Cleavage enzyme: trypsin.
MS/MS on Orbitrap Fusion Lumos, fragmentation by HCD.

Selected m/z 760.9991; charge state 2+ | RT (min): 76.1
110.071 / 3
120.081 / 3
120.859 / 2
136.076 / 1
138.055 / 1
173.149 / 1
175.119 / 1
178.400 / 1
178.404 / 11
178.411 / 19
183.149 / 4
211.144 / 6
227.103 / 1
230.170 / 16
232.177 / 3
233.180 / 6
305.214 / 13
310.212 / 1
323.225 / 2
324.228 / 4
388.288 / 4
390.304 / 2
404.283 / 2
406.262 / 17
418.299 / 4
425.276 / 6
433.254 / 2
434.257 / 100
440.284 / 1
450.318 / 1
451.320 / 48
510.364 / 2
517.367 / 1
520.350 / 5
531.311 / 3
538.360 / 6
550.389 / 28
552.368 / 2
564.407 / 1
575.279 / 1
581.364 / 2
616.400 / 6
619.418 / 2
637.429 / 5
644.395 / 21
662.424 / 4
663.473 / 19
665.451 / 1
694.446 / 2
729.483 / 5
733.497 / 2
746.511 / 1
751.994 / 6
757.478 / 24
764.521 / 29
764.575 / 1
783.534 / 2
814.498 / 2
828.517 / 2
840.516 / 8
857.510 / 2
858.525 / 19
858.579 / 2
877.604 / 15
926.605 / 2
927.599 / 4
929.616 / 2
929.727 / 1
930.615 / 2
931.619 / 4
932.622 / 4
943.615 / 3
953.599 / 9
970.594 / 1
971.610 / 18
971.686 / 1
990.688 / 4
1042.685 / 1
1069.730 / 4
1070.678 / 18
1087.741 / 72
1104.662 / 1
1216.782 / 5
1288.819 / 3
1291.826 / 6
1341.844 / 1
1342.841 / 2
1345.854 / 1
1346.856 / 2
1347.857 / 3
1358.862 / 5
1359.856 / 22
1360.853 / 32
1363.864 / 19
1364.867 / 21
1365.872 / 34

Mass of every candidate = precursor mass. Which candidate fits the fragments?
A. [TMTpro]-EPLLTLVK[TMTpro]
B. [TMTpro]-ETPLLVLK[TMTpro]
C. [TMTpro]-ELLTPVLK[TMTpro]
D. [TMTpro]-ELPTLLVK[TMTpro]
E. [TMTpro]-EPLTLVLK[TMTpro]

Which one? A, [TMTpro]-EPLLTLVK[TMTpro].

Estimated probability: 99%
Peak identities:
ion	m/z
y1 +K[TMTpro]	451.320
y2 +V	550.389
y3 +L	663.473
y4 +T	764.521
y5 +L	877.604
y6 +L	990.688
y7 +P	1087.741
b1 +[TMTpro]-E	434.257
b2 +P	531.311
b3 +L	644.395
b4 +L	757.478
b5 +T	858.525
b6 +L	971.610
b7 +V	1070.678
y4-18	746.511
y7-18	1069.730
b5-18	840.516
b6-18	953.599
a1	406.262
a3	616.400
a4	729.483
a6	943.615
a7	1042.685
parent-18^2+	751.994
int. PL-28	183.149
int. PL	211.144
int. PLL	324.228
int. PLLT	425.276
int. PLLTL	538.360
int. PLLTLV	637.429
cleaved tag	305.214